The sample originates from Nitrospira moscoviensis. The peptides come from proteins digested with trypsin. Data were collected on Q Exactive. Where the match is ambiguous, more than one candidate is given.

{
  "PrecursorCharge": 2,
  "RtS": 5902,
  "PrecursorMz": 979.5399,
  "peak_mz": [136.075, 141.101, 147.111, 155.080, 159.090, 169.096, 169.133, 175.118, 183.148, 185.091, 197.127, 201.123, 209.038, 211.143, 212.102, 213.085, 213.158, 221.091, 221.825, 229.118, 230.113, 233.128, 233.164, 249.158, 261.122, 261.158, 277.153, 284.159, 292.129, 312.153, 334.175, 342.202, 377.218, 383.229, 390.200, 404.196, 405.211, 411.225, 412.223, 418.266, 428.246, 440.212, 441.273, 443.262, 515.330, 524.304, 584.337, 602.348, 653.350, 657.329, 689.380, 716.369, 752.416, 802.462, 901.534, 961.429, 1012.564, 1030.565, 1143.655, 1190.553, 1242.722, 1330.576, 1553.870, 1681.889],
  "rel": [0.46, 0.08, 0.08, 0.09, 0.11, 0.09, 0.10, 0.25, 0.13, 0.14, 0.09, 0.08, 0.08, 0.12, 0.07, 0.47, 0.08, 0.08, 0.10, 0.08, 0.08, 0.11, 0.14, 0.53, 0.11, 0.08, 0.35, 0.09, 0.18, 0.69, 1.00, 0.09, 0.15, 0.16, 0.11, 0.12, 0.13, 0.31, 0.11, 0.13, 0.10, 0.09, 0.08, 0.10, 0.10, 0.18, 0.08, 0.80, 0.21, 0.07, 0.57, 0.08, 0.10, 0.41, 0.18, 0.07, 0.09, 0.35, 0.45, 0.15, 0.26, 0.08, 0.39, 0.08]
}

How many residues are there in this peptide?
A total of 19 residues.

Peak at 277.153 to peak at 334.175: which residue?
Delta = 57.022; match: glycine (G) (residue mass 57.021).

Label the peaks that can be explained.
Y immonium	136.075
internal-AP-CO	141.101
y1	147.111
internal-AP	169.096
internal-SP	185.091
internal-LS	201.123
internal-PD	213.085
internal-VI	213.158
internal-YG	221.091
internal-EV	229.118
a2	249.158
b2	277.153
internal-YGA	292.129
internal-PDV	312.153
b3	334.175
internal-VIE	342.202
a4	377.218
b4	405.211
y4	418.266
internal-PDVVI	524.304
y6-H2O	584.337
y6	602.348
internal-PDVVIE	653.350
y7	689.380
y8	802.462
y9	901.534
y10-H2O	1012.564
y10	1030.565
y11	1143.655
y12	1242.722
y15	1553.870

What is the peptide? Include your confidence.
IYGAPDVVIEVLSPSTGLK (99%)

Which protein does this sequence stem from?
Putative restriction endonuclease domain-containing protein (NITMOv2_3523, A0A0K2GG39), residues 99 to 117.